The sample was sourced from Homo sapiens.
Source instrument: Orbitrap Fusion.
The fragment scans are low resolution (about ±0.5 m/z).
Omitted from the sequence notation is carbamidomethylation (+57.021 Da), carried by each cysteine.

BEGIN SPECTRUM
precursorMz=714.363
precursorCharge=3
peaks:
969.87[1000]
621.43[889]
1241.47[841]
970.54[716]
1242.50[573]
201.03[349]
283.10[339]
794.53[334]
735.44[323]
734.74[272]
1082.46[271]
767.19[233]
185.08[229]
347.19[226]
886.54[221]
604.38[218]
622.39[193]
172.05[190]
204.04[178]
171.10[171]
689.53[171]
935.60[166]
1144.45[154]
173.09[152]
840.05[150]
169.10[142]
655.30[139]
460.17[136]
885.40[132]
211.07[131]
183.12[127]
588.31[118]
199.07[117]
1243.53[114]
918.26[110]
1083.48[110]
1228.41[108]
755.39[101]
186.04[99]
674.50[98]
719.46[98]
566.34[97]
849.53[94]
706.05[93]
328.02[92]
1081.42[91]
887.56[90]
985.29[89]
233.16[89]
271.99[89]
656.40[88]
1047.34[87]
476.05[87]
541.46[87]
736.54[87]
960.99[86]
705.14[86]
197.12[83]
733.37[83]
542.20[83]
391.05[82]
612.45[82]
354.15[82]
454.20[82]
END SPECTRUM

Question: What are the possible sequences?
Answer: AEAPGQPLK[Label:13C(6)15N(2)]PPEGQEGFSQR[Label:13C(6)15N(4)]
Assignment confidence: 99%

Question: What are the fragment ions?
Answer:
* 185.08 = y1
* 604.38 = y5
* 733.37 = y6
* 918.26 = y8
* 1047.34 = y9
* 1144.45 = y10
* 1241.47 = y11
* 621.43 = y11++
* 689.53 = y12++
* 794.53 = y14++
* 935.60 = y17++
* 201.03 = b2
* 271.99 = b3
* 705.14 = b14++
* 849.53 = y15-H2O++
* 969.87 = b19-H2O++
* 460.17 = y12+++ or y8++
* 612.45 = b12++ or y11-H2O++
* 1242.50 = y11 13C